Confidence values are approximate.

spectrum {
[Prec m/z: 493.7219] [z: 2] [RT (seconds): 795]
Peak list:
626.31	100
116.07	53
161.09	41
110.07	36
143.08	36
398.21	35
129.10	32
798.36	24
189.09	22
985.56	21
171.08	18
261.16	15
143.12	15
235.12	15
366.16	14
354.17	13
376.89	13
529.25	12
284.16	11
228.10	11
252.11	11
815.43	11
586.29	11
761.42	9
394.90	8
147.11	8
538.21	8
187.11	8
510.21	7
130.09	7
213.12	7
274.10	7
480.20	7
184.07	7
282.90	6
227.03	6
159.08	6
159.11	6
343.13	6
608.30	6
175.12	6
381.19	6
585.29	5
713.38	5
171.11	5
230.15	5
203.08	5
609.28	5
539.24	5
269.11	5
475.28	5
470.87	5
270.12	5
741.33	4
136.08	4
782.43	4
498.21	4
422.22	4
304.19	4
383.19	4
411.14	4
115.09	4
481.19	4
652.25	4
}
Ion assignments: 147.11 -> y1 +K, 261.16 -> y2 +N, 398.21 -> y3 +H, 529.25 -> y4 +M, 626.31 -> y5 +P, 741.33 -> y6 +D, 798.36 -> y7 +G, 189.09 -> b2 +ST, 129.10 -> y1-H2O, 130.09 -> y1-NH3, 381.19 -> y3-NH3, 609.28 -> y5-NH3, 171.08 -> b2-H2O, 228.10 -> b3-H2O, 343.13 -> b4-H2O, 161.09 -> a2, 159.08 -> int. TG, 252.11 -> int. HN, 269.11 -> int. MH, 274.10 -> int. TGD, 366.16 -> int. PMH, 480.20 -> int. PMHN, 481.19 -> int. DPMH, 110.07 -> Imm-H
Candidate: STGDPMHNK
Assignment confidence: 99%
Elemental formula: C39H63N13O15S
Calculated monoisotopic mass: 985.4287 Da
Precursor error: +0.5 ppm
Source protein: Transcriptional activator GLI3 (GLI3, P10071)
Residues: 425-433
Neutral mass: 985.429 Da
Stretches of unproven order: S1-T2

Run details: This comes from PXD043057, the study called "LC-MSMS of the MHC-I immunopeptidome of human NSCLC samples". Material from Homo sapiens was analysed. Conditions of this sample: material: lung tumor tissue; clinical group: non-small cell lung carcinoma; extract: MHC class I immunoprecipitation (W6/32), eluted peptides. Keep in mind that nobody digested this sample with a protease before measuring it. Which instrument? orbitrap.